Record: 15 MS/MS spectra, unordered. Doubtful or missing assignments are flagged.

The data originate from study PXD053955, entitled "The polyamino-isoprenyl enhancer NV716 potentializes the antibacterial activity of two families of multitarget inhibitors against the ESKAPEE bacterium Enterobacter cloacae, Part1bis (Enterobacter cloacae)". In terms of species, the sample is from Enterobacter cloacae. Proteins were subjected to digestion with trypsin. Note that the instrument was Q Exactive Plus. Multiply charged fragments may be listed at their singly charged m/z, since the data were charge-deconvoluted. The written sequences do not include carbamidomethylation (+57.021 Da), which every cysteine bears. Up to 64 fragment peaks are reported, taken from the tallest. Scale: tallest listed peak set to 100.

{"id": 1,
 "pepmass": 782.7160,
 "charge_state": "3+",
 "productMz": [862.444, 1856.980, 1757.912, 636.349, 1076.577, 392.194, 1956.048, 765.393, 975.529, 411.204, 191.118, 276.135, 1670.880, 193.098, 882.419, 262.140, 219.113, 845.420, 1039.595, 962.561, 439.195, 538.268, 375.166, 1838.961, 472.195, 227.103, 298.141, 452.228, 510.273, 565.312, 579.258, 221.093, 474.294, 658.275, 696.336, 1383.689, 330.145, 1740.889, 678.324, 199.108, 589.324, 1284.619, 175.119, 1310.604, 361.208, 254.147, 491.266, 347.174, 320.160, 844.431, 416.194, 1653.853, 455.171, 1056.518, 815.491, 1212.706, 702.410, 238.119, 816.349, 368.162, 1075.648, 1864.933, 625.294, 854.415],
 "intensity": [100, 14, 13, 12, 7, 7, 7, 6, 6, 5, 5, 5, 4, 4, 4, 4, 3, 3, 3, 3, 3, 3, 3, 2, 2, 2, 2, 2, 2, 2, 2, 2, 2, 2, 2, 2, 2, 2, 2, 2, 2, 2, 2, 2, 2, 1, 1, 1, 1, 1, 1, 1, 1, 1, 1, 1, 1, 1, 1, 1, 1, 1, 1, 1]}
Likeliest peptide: no peptide assigned
Measured neutral mass: 2345.126 Da

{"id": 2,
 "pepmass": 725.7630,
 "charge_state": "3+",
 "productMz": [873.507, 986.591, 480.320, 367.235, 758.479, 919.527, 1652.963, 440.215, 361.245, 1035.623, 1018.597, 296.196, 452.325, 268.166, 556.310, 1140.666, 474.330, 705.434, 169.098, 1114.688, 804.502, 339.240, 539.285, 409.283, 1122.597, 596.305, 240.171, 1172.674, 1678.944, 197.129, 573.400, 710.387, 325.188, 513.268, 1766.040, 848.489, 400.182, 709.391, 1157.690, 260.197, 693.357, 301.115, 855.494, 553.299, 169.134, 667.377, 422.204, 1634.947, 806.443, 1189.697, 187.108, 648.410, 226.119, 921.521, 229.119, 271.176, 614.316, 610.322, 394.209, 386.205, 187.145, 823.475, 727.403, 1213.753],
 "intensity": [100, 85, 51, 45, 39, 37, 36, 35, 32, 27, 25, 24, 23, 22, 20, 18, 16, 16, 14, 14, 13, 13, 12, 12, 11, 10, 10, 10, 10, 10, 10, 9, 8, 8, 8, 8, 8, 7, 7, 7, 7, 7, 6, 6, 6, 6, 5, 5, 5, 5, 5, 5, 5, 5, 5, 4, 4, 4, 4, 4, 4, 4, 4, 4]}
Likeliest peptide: no reliable match
Measured neutral mass: 2174.267 Da

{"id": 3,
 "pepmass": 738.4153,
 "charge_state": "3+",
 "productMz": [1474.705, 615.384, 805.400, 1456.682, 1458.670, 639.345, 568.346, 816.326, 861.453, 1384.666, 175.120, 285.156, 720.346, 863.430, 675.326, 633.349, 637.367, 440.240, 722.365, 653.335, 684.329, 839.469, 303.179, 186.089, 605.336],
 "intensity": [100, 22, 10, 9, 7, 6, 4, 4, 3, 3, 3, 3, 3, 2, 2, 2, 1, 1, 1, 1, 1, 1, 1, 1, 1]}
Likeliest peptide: unknown
Measured neutral mass: 2212.224 Da

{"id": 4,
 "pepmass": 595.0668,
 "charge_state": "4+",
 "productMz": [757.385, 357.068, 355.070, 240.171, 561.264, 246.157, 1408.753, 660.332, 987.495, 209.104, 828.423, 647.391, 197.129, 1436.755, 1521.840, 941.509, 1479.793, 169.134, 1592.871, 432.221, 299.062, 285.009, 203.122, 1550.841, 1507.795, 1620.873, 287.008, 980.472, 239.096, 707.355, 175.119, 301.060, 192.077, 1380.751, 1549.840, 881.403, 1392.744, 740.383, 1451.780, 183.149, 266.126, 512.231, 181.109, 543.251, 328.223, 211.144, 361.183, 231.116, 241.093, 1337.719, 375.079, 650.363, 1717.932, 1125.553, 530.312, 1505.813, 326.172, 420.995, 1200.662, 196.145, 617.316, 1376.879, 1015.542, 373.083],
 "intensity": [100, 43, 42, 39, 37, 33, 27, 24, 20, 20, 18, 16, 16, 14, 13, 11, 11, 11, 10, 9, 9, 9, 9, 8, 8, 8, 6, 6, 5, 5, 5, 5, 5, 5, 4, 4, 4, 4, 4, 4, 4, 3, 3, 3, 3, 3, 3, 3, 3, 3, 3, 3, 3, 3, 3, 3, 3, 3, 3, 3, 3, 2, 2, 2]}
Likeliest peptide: DSILQDIKTIHERPAEVQER (very low); else DSILQDIKTIHERPAVEQER (very low)
Measured neutral mass: 2376.238 Da
Annotated peaks (first sequence): 175.119 y1 +R, 432.221 y3 +QE, 660.332 y5 +EV, 828.423 y7 +PA, 1592.871 y13, 1549.840 b13, 1717.932 b15 +PA, 1521.840 a13

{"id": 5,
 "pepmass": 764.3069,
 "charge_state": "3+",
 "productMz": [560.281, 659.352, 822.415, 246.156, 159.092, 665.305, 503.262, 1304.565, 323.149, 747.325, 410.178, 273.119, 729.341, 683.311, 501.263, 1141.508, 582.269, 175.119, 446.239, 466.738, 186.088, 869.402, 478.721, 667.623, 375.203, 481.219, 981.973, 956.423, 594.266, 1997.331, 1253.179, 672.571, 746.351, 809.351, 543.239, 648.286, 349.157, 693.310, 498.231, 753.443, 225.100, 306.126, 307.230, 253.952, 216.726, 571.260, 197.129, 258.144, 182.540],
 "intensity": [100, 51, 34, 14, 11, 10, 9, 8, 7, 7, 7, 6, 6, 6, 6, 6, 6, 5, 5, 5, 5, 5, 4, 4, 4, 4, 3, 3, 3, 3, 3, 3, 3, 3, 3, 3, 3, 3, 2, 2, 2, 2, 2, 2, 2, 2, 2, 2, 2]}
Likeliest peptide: unidentified
Measured neutral mass: 2289.899 Da

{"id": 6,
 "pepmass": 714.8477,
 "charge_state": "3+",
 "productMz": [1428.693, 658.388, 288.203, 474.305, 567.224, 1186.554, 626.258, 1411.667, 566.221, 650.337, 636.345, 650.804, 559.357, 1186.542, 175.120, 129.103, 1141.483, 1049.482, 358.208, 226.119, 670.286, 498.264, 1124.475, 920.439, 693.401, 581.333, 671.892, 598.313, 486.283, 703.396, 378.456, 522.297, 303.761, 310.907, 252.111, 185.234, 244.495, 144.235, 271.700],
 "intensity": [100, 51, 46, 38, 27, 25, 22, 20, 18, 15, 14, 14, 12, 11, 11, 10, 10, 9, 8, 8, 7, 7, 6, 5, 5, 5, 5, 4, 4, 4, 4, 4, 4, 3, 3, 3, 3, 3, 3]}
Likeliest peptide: unknown
Measured neutral mass: 2141.521 Da

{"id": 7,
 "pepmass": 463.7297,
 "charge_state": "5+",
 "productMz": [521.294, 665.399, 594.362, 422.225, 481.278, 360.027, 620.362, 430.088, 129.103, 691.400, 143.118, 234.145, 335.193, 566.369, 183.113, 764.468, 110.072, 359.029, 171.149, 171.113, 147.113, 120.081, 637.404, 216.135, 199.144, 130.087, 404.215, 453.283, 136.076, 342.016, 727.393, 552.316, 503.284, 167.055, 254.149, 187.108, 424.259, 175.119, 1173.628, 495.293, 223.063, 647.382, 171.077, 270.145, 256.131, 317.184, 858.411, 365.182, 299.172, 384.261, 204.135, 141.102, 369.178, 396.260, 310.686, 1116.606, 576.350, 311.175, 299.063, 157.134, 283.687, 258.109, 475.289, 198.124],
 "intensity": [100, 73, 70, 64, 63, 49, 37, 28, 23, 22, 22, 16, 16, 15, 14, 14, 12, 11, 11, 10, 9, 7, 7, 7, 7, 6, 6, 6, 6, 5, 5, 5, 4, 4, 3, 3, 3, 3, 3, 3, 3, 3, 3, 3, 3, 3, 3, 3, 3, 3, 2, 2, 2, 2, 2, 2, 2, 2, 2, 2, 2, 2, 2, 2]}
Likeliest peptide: no confident match
Measured neutral mass: 2313.612 Da

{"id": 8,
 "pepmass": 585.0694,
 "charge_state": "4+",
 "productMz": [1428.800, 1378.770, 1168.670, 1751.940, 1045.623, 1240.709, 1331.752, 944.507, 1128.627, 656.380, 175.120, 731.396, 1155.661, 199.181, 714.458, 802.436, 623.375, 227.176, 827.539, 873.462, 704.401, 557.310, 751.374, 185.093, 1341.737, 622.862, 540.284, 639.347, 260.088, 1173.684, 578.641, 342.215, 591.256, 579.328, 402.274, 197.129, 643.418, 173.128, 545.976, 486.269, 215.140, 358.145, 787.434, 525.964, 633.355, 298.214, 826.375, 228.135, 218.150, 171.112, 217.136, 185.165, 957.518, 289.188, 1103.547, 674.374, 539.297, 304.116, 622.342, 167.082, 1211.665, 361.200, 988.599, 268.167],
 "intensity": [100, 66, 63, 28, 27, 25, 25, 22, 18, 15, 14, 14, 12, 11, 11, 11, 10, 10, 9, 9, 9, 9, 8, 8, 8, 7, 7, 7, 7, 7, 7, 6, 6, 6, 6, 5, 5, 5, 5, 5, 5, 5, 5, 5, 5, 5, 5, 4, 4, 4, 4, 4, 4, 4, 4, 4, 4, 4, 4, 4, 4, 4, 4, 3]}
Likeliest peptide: not identified
Measured neutral mass: 2336.248 Da

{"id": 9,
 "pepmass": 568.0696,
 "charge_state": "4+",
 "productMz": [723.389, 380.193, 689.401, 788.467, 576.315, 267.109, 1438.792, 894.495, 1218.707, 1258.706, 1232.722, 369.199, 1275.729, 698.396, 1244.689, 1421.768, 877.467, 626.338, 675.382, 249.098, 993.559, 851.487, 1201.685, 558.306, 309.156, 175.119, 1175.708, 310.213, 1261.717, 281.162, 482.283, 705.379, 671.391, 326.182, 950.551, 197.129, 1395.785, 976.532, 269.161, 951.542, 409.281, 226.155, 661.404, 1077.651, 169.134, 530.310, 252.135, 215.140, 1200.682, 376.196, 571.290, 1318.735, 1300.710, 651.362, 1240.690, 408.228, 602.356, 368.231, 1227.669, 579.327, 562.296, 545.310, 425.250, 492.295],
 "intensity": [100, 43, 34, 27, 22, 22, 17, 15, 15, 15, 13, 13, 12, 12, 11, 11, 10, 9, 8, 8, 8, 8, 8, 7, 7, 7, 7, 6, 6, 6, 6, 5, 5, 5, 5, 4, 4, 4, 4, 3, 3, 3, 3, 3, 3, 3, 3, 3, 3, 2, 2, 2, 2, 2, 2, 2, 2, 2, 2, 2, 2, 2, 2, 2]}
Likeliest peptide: no reliable match
Measured neutral mass: 2268.249 Da

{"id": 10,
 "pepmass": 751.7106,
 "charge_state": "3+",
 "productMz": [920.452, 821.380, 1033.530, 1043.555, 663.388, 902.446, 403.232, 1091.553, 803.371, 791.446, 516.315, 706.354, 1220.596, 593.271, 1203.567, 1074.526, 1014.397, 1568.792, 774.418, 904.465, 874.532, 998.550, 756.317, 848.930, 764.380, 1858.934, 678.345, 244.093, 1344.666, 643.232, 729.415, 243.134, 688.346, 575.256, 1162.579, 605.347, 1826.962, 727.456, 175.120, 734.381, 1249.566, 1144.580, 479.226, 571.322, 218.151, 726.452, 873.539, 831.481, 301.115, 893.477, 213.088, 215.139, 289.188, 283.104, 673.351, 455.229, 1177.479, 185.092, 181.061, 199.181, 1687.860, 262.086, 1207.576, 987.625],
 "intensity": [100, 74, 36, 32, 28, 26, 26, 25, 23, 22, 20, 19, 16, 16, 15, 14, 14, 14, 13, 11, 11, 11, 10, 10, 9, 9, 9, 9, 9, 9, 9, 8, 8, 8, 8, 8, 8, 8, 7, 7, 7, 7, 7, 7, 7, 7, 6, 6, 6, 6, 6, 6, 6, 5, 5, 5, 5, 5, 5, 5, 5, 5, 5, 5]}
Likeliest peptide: unknown
Measured neutral mass: 2252.110 Da

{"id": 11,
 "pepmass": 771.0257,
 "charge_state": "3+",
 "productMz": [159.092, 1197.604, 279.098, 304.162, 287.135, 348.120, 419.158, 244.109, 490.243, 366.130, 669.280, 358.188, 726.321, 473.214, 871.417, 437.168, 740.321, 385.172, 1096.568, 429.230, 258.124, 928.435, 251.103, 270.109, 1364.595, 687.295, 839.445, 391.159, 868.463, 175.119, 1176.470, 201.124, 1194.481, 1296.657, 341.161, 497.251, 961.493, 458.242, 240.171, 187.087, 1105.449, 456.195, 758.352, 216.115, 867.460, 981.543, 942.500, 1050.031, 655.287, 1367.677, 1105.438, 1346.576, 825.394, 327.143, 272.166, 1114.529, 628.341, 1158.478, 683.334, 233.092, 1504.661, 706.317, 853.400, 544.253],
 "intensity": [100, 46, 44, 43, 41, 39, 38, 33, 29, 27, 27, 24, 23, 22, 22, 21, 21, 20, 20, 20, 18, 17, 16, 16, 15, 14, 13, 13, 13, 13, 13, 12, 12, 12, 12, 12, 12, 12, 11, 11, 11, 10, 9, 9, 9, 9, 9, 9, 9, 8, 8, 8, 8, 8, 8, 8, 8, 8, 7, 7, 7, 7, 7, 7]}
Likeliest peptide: unidentified
Measured neutral mass: 2310.055 Da

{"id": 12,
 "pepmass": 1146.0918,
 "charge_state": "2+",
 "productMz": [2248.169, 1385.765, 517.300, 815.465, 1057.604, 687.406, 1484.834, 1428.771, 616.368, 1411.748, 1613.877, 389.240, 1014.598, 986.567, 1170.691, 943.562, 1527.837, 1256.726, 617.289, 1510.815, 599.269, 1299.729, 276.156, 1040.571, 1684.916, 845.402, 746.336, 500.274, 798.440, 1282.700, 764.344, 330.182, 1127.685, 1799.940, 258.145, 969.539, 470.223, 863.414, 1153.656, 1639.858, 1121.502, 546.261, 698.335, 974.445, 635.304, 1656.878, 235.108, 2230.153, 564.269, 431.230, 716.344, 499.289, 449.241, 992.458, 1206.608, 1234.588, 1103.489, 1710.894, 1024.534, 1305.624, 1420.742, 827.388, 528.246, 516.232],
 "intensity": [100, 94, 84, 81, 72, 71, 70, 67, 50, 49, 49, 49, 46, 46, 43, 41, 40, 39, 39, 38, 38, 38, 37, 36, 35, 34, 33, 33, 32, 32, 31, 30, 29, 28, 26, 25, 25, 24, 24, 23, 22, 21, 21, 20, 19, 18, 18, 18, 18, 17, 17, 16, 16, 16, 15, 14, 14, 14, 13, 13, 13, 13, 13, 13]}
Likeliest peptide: unidentified
Measured neutral mass: 2290.169 Da

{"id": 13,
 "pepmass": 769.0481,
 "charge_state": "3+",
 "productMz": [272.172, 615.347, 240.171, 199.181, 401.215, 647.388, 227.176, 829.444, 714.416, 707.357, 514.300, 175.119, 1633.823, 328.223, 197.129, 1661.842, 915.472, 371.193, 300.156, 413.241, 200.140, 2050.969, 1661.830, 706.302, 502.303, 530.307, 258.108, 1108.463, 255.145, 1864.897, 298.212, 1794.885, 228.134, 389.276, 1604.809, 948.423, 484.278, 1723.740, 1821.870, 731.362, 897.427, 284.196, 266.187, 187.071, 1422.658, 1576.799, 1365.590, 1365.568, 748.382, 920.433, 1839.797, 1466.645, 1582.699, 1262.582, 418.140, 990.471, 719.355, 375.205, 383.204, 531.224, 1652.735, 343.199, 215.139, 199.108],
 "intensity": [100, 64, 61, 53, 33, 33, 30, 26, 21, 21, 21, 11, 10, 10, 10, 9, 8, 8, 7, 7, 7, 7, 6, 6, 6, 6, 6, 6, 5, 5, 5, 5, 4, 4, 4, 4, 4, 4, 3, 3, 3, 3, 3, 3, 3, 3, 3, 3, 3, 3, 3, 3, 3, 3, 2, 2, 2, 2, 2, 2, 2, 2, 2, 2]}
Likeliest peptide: not identified
Measured neutral mass: 2304.122 Da

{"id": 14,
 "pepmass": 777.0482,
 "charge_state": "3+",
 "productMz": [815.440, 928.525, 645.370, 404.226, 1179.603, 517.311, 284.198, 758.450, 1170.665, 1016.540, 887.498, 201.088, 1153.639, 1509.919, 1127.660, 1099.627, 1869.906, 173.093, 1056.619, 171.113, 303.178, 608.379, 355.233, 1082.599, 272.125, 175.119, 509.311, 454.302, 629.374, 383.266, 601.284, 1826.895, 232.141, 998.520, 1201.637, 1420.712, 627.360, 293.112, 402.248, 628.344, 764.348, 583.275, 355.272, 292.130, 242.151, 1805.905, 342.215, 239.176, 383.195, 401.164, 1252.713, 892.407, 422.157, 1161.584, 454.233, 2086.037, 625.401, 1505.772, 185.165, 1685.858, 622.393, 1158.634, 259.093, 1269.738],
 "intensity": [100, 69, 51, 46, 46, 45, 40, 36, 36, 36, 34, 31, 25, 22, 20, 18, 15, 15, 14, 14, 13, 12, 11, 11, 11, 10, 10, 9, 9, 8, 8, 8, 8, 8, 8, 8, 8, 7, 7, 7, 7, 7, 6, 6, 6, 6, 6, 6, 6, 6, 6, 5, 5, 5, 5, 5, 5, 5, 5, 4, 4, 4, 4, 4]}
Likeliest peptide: no reliable match
Measured neutral mass: 2328.123 Da

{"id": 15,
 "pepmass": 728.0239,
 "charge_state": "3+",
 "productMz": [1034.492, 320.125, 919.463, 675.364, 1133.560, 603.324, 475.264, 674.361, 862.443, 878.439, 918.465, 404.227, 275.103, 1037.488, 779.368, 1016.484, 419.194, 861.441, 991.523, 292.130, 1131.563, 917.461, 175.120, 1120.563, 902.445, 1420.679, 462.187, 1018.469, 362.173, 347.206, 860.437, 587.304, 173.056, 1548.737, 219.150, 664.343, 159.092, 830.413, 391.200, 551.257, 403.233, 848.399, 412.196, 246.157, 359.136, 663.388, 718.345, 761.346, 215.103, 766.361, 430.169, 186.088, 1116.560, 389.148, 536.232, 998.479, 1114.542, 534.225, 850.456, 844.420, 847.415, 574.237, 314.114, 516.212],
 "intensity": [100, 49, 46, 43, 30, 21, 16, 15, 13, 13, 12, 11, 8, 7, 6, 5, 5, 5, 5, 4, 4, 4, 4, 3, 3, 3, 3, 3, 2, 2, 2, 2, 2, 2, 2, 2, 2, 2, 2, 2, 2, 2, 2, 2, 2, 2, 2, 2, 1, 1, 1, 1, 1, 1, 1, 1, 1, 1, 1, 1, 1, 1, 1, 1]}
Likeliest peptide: none found
Measured neutral mass: 2181.050 Da